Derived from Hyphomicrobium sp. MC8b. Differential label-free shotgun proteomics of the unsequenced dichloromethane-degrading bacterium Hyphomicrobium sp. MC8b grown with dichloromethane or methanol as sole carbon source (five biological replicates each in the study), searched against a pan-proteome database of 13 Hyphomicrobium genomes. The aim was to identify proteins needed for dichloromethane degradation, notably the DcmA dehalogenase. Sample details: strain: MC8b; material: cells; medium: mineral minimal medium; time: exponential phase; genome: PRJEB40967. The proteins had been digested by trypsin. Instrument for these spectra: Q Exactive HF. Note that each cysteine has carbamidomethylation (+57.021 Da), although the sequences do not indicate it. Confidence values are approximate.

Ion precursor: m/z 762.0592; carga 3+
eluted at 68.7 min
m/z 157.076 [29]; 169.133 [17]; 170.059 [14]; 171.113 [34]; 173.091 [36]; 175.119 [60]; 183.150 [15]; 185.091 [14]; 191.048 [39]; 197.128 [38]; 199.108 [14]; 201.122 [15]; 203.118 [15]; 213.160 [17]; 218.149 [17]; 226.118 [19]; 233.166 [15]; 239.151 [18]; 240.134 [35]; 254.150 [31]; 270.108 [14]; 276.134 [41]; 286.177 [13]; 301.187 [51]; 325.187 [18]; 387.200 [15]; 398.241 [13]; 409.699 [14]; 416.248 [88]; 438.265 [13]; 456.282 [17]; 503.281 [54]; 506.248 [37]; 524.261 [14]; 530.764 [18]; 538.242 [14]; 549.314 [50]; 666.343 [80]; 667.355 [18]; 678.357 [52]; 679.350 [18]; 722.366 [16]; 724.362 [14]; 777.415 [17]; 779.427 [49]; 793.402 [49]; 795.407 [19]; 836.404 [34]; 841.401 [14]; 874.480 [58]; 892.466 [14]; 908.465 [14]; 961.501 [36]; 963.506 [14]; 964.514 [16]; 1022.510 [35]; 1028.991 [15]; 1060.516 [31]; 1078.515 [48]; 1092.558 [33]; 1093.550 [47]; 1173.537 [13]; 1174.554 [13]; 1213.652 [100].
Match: W[Oxidation]AIHPSQIELANEIYSPTAK
Match confidence: toss-up
Alternatives: WAIH[Oxidation]PSQIELANEIYSPTAK [long shot]
The site of the modification is ambiguous.
Neutral mass: 2283.156 Da
Matched peaks, assuming the first: 201.122: y2-NH3+ | 218.149: y2+ | 301.187: y3-H2O+ | 387.200: b3+ | 398.241: y4-H2O+ | 409.699: b7-H2O++ | 416.248: y4+ | 503.281: y5+ | 506.248: b4-H2O+ | 524.261: b4+ | 530.764: b9-H2O++ | 666.343: y6+ | 779.427: y7+ | 836.404: b7+ | 908.465: y8+ | 1022.510: y9+ | 1060.516: b9-H2O+ | 1093.550: y10+